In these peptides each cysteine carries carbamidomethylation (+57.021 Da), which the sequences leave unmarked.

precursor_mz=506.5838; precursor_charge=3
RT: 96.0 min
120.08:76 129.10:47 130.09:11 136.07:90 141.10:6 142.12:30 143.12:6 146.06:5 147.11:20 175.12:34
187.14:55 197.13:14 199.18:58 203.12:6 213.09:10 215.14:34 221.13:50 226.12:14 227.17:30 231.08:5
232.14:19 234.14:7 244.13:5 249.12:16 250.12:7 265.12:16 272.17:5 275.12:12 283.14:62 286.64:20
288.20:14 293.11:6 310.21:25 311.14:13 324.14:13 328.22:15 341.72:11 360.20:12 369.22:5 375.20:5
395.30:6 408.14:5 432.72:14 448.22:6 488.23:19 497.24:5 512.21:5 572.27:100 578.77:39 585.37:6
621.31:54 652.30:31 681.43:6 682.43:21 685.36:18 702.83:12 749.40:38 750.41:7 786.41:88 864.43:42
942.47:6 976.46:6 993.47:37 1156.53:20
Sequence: ITFYEDKNFQGR (99%)
Mods: none
Elemental formula: C69H100N18O21
Theoretical neutral mass: 1516.7310 Da
Mass error: -1.0 ppm
Bonds covered: 10 of 11
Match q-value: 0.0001
Protein: Gamma-crystallin S (CRYGS, P22914)
Protein positions: 8-19
Precursor neutral mass: 1516.730 Da
Peak annotations: 175.12 is y1 | 232.14 is y2 | 360.20 is y3 | 621.31 is y5 | 749.40 is y6 | 375.20 is y6 2+ | 864.43 is y7 | 432.72 is y7 2+ | 993.47 is y8 | 497.24 is y8 2+ | 1156.53 is y9 | 578.77 is y9 2+ | 652.30 is y10 2+ | 702.83 is y11 2+ | 215.14 is b2 | 488.23 is y8-H2O 2+ | 197.13 is b2-H2O | 187.14 is a2 | 221.13 is int TF-CO | 244.13 is int DK | 249.12 is int TF | 265.12 is int YE-CO | 283.14 is int FY-CO | 293.11 is int YE | 311.14 is int FY | 408.14 is int YED | 120.08 is F immonium | 136.07 is Y immonium

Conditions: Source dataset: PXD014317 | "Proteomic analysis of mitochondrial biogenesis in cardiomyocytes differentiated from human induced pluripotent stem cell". Species in the dataset: Homo sapiens and Mus musculus. The sample: material: iPSC-derived cardiomyocytes; time: day 40 of differentiation; extract: mitochondria-enriched protein extract. The protease used was trypsin. The instrument used was Q Exactive.